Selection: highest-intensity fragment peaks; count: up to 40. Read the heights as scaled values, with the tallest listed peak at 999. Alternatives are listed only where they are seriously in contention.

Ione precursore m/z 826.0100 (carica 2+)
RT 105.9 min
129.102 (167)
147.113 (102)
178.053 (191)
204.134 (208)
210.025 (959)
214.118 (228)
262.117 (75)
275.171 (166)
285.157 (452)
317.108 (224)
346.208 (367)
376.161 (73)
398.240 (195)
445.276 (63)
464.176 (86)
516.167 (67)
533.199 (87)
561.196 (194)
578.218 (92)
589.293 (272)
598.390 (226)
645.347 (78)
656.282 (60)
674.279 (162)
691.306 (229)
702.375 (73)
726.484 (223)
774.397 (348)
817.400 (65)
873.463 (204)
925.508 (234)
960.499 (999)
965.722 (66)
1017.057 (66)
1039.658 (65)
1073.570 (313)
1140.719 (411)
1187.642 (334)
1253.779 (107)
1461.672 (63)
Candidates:
* VNALLTEAIKPQILK (99%)
PTMs: none
Chemical formula: C76H135N19O21
Calculated monoisotopic mass: 1650.0080 Da
Bond coverage: 7 of 14
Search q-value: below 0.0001
Protein match: BolA family protein (CELE_T12D8.10, Q69ZI6)
Residues: 8-22
Protein's organism: Caenorhabditis elegans
Observed mass: 1650.005 Da
Annotation: {"129.102": "y1-H2O", "147.113": "y1", "214.118": "b2", "285.157": "b3", "398.240": "b4", "598.390": "y5", "726.484": "y6", "1039.658": "y9", "1253.779": "y11"}

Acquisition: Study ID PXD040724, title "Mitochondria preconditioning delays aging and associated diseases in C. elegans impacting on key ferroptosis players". The sample derives from Caenorhabditis elegans. The study asks whether mild iron depletion, through frataxin silencing or the iron chelator bipyridine, protects C. elegans against hypoxia-, age- and proteotoxicity-induced neuromuscular decline, possibly by counteracting ferroptosis. Proteomics of worm lysates was used to examine the mechanism. Sample conditions: material: whole worms; extract: tryptic digest of worm lysate. Digestion was done with trypsin. Recorded on Q Exactive.